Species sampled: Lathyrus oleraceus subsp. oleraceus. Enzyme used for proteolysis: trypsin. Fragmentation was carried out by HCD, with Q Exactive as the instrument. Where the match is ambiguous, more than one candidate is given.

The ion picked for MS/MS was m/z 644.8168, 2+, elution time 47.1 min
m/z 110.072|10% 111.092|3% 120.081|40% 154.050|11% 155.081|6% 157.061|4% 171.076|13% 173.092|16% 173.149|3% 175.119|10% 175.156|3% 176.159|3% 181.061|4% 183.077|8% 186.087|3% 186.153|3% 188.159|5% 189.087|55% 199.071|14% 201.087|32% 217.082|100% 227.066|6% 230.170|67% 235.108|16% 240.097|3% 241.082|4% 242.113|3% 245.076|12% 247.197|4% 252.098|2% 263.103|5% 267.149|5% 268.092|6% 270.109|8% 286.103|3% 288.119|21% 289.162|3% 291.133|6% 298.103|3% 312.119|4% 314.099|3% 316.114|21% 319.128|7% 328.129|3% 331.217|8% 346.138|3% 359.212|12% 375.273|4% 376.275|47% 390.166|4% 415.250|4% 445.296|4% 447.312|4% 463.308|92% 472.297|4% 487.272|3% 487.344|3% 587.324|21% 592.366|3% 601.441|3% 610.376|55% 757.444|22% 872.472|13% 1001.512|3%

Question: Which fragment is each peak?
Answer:
- 376.275: y1
- 463.308: y2
- 610.376: y3
- 757.444: y4
- 872.472: y5
- 1001.512: y6
- 217.082: b2
- 288.119: b3
- 445.296: y2-H2O
- 592.366: y3-H2O
- 199.071: b2-H2O
- 270.109: b3-H2O
- 189.087: a2
- 173.092: internal EA-CO
- 183.077: internal EA-H2O
- 201.087: internal EA
- 227.066: internal ED-H2O
- 235.108: internal FS
- 245.076: internal ED
- 263.103: internal DF
- 298.103: internal AED-H2O
- 316.114: internal AED
- 120.081: imm(F)
- 230.170: intact tag

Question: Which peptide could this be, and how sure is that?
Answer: SEAEDFFSK(tmt)
Confidence: secure, 99%

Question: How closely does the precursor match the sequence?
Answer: The computed m/z is 644.8166; the error is therefore +0.4 ppm.

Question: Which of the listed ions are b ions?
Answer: b2 and b3.